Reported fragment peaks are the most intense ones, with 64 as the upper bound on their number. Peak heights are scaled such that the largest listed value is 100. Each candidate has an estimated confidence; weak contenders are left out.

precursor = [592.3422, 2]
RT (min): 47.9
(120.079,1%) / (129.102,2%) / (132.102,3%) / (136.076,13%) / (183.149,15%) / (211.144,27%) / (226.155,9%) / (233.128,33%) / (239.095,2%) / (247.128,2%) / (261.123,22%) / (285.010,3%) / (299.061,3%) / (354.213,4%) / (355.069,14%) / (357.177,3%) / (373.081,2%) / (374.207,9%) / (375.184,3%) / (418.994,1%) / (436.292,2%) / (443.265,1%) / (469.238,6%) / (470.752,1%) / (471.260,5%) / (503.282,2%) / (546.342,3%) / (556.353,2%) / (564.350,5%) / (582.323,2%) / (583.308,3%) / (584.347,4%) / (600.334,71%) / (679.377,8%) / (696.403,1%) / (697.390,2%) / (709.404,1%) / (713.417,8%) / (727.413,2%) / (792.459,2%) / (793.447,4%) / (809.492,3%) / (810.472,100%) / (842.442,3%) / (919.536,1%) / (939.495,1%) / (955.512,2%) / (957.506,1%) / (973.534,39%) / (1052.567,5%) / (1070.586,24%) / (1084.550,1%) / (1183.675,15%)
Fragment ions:
* 132.102 = y1
* 136.076 = Imm-Y
* 183.149 = a2
* 211.144 = b2
* 226.155 = int(PK)
* 233.128 = int(PY-CO)
* 247.128 = y2
* 261.123 = int(PY)
* 354.213 = int(PKQ)
* 357.177 = y3-H2O
* 374.207 = b3
* 375.184 = y3
* 436.292 = int(PLPK)
* 443.265 = a4
* 469.238 = int(PKQD)
* 471.260 = b4
* 503.282 = y4
* 556.353 = a5
* 564.350 = int(PLPKQ)
* 582.323 = y5-H2O
* 583.308 = y5-NH3
* 584.347 = b5
* 600.334 = y5
* 679.377 = int(PLPKQD)
* 696.403 = int(PYPLPK)
* 713.417 = y6
* 792.459 = b7-NH3
* 793.447 = y7-NH3
* 809.492 = b7
* 810.472 = y7
* 919.536 = b8-H2O
* 973.534 = y8
* 1052.567 = b9
* 1070.586 = y9
* 1183.675 = precursor
Putative peptide: IPYPLPKQDL
Confidence: 0.99
Modifications: none
Chemical formula: C57H90N12O15
Calculated mass: 1182.6649 Da
Matched intensity: 91%
Cleavages seen: 9 of 9
Taxon: Homo sapiens
Measured neutral mass: 1182.670 Da
Stretches of unproven order: none

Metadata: The sample was sourced from Homo sapiens. Experimental condition: strain: C1R.B*07:02; material: B-lymphoblastoid cells; genotype: transfected with HLA-B*07:02; treatment: uninfected; extract: HLA class I peptides immunopurified with W6/32 antibody; fraction: pool 8. Protease: none. Mass spectrometer used: Q Exactive.